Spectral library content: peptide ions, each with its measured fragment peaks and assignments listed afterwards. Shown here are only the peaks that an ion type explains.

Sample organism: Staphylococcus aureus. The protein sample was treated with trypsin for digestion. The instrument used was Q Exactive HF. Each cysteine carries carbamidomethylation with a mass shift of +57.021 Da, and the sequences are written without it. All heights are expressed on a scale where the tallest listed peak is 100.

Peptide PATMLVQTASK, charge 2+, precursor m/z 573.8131
84.04=26.0 <immonium Q-NH3>
84.08=50.4 <immonium K-NH3>
86.10=100.0 <immonium L/I>
101.07=42.7 <immonium Q>
104.05=20.0 <immonium M>
129.10=66.5 <y1-H2O>
130.09=30.2 <y1-NH3>
141.10=61.5 <a2>
147.11=52.8 <y1>
169.10=47.0 <b2>
234.14=17.4 <y2>
252.13=10.7 <b3-H2O>
270.14=25.3 <b3>
305.18=13.5 <y3>
346.18=9.0 <internal TML>
406.23=18.2 <y4>
How sure: near certain, 99%

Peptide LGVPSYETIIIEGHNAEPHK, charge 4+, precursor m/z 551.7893
171.11=41.4 <b2>
266.16=22.1 <y2-H2O>
270.18=14.9 <b3>
284.17=40.0 <y2>
330.15=30.3 <internal PSY-H2O>
348.16=23.4 <internal PSY>
363.21=29.4 <y3-H2O>
381.22=100.0 <y3>
445.22=17.0 <y8^2+>
477.20=41.1 <internal PSYE>
500.73=17.9 <y9-H2O^2+>
509.74=16.2 <y9^2+>
566.28=22.1 <y10^2+>
578.24=20.1 <internal PSYET>
581.30=19.7 <y5>
622.82=17.1 <y11^2+>
695.35=35.3 <y6>
889.43=43.6 <y8>
1018.47=42.8 <y9>
1131.55=30.6 <y10>
1244.64=15.1 <y11>
How sure: near certain, 99%

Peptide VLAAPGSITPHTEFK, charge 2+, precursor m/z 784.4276
110.07=6.4 <immonium H>
120.08=8.9 <immonium F>
129.10=14.9 <y1-H2O>
130.09=8.7 <y1-NH3>
147.11=17.3 <y1>
155.08=9.7 <internal PG>
185.13=10.0 <internal LA>
185.17=53.6 <a2>
213.16=100.0 <b2>
224.10=6.0 <internal PGS-H2O>
235.12=14.8 <internal PH>
242.11=14.0 <internal PGS>
256.17=7.9 <internal LAA>
284.20=79.6 <b3>
294.18=21.1 <y2>
327.24=5.7 <a4>
336.17=5.2 <internal TPH>
355.20=4.9 <internal PGSI>
355.23=5.2 <b4>
405.21=15.5 <y3-H2O>
456.25=4.3 <internal PGSIT>
465.21=7.7 <internal PHTE>
524.27=11.6 <y4>
598.31=5.2 <y11-H2O^2+>
607.31=10.3 <y11^2+>
612.28=7.6 <internal PHTEF>
643.32=4.0 <y5-H2O>
661.33=11.3 <y5>
740.37=10.8 <y6-H2O>
758.38=54.9 <y6>
841.42=3.8 <y7-H2O>
859.43=15.0 <y7>
972.52=3.9 <y8>
1059.55=6.3 <y9>
1116.57=13.0 <y10>
1195.61=6.7 <y11-H2O>
1213.62=35.5 <y11>
How sure: near certain, 99%

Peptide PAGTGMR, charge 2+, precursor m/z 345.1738
70.07=100.0 <immonium P>
74.06=1.5 <immonium T>
104.05=3.7 <immonium M>
112.09=2.8 <immonium R-NH3>
141.10=34.4 <a2>
158.09=7.9 <y1-NH3>
161.07=1.9 <internal GM-CO>
169.10=9.1 <b2>
175.12=14.8 <y1>
189.07=2.0 <internal GM>
198.09=3.0 <internal GTG-H2O>
216.10=1.1 <internal GTG>
226.12=1.9 <b3>
287.13=1.3 <internal AGTG>
289.13=3.8 <y2-NH3>
363.18=2.8 <y3>
447.20=1.3 <y4-NH3>
464.23=1.5 <y4>
503.24=1.5 <y5-H2O>
504.22=2.0 <y5-NH3>
521.25=15.8 <y5>
574.28=1.3 <y6-H2O>
592.29=16.9 <y6>
How sure: near certain, 99%

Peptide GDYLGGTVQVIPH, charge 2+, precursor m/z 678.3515
101.07=5.6 <immonium Q>
110.07=10.0 <immonium H>
136.08=100.0 <immonium Y>
156.08=22.9 <y1>
171.11=1.6 <internal LG>
173.06=3.2 <b2>
183.11=2.6 <internal TV-H2O>
198.09=2.1 <internal GGT-H2O>
200.14=1.7 <internal VQ-CO>
201.12=2.1 <internal TV>
216.10=3.3 <internal GGT>
228.13=7.4 <internal VQ>
235.12=24.0 <y2-H2O>
249.16=7.4 <internal YL-CO>
253.13=41.2 <y2>
277.15=1.6 <internal YL>
308.12=2.6 <a3>
311.17=5.8 <internal TVQ-H2O>
315.17=2.8 <internal GGTV>
318.11=1.6 <b3-H2O>
327.20=3.1 <internal VQV>
329.18=5.2 <internal TVQ>
336.12=13.9 <b3>
341.22=1.9 <internal QVI>
366.21=4.4 <y3>
428.25=2.2 <internal TVQV>
593.34=1.5 <y5>
907.50=2.3 <y9>
How sure: near certain, 99%

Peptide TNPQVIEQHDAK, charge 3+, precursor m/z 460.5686
101.07=17.7 <immonium Q>
102.06=17.2 <immonium E>
110.07=100.0 <immonium H>
129.10=58.9 <y1-H2O>
130.09=26.0 <y1-NH3>
147.11=43.2 <y1>
188.10=14.9 <a2>
199.07=20.7 <b2-NH3>
200.14=22.8 <y2-H2O>
216.10=45.4 <b2>
218.15=48.6 <y2>
325.19=41.7 <internal PQV>
333.18=21.5 <y3>
381.15=11.1 <internal QHD>
470.24=38.4 <y4>
510.20=14.5 <internal EQHD>
580.28=9.7 <y5-H2O>
581.27=12.9 <y5-NH3>
598.30=14.3 <y5>
709.33=10.1 <y6-H2O>
727.34=27.5 <y6>
840.42=33.0 <y7>
939.49=29.8 <y8>
How sure: near certain, 99%